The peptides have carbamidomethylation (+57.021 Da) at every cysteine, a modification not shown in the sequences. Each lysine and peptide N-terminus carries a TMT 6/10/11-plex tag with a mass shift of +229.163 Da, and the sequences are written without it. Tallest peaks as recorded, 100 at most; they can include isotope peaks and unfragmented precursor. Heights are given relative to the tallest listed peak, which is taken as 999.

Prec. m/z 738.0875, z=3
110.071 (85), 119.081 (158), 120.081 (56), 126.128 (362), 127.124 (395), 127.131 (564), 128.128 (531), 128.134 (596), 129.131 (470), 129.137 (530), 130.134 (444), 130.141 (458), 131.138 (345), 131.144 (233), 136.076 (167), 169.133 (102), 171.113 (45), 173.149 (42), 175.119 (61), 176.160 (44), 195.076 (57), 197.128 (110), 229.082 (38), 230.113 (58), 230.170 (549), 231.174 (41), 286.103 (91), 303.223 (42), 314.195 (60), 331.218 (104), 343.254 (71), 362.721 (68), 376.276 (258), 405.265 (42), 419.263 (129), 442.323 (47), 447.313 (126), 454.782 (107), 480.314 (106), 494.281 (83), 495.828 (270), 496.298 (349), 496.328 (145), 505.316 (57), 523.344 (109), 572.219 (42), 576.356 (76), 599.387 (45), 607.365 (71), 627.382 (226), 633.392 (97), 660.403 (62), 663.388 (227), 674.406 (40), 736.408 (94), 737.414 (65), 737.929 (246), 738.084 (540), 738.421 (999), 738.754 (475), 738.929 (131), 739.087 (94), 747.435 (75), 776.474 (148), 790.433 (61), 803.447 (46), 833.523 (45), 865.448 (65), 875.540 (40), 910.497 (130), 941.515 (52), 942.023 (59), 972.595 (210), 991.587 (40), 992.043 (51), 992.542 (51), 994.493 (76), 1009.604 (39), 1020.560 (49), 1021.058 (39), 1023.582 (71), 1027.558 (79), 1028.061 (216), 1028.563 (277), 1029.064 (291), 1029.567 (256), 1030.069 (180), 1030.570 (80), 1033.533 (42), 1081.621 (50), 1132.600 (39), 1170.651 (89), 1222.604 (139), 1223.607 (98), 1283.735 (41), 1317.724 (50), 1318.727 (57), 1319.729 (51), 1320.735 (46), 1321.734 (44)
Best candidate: TYLEEELDKWAK (confidence 0.99)
Mods: only the fixed ones
Formula: C94[13C]12H165N18[15N]3O29
Calculated monoisotopic mass: 2211.2396 Da
Error: +0.5 ppm
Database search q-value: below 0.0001
Source protein: Kynureninase (Kynu, Q9CXF0)
Precursor neutral mass: 2211.241 Da
Matched peaks: reporter ion (126.128), reporter ion (127.124), reporter ion (127.131), reporter ion (128.128), reporter ion (128.134), reporter ion (129.131), reporter ion (129.137), reporter ion (130.134), reporter ion (130.141), reporter ion (131.138), reporter ion (131.144), immonium Y (136.076), whole tag (230.170), whole tag M+1 (231.174), a(1) (303.223), b(1) (331.218), y(1) (376.276), y(2) (447.313), b(2) (494.281), y(4) 2+ (495.828), y(4) 2+ M+1 (496.328), b(3) (607.365), y(3) (633.392), y(7) 2+ (674.406), b(4) (736.408), b(4) M+1 (737.414), prec 3+ (738.084), prec 3+ M+1 (738.421), prec 3+ M+2 (738.754), prec 3+ M+3 (739.087), b(9) 2+ (790.433), y(9) 2+ (803.447), b(5) (865.448), y(11) 2+ (941.515), y(11) 2+ M+1 (942.023), b(6) (994.493), b(8) (1222.604), b(8) M+1 (1223.607)

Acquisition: Taxon: Mus musculus. Recorded for this sample: strain: C57BL/6N; sex: male and female mixed in TMT set. Digestion of the proteins employed trypsin. Note that the data were acquired on Orbitrap Exploris 240 with HCD fragmentation.